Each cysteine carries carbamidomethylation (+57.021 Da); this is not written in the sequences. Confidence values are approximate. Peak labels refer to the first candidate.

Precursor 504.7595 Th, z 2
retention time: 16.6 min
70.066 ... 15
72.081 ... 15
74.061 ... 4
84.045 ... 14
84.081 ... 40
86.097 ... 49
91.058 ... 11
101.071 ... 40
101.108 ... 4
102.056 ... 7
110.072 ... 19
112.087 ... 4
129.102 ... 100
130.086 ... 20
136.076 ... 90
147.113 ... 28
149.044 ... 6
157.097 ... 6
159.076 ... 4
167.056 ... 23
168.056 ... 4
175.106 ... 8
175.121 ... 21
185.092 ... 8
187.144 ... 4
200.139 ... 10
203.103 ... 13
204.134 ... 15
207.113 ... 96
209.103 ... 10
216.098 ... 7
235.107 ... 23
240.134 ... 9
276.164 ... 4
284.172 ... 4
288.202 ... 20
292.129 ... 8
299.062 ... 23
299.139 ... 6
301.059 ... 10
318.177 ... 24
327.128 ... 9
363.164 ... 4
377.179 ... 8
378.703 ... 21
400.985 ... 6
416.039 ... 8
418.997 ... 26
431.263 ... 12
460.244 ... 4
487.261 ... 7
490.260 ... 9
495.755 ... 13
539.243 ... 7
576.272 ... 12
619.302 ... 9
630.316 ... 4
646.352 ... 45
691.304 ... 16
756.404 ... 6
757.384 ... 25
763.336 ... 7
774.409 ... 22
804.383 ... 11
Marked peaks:
mz,ion
84.05,immonium Q-NH3
84.08,immonium K-NH3
86.10,immonium L/I
101.07,immonium Q
101.11,immonium K
129.10,y1-H2O
130.09,y1-NH3
136.08,immonium Y
147.11,y1
204.13,y2
207.11,a2
216.10,int. QS
235.11,b2
292.13,int. YQ
318.18,y3
363.16,b3
378.70,y7-H2O++
431.26,y4
495.76,precursor-H2O++
646.35,y6
756.40,y7-H2O
757.38,y7-NH3
774.41,y7
Candidate peptides:
1. AYQSQINGK [very strong]
Elemental formula: C43H69N13O15; Mass error: +0.8 ppm; Observed mass: 1007.504 Da

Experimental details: Protein digestion was performed with trypsin.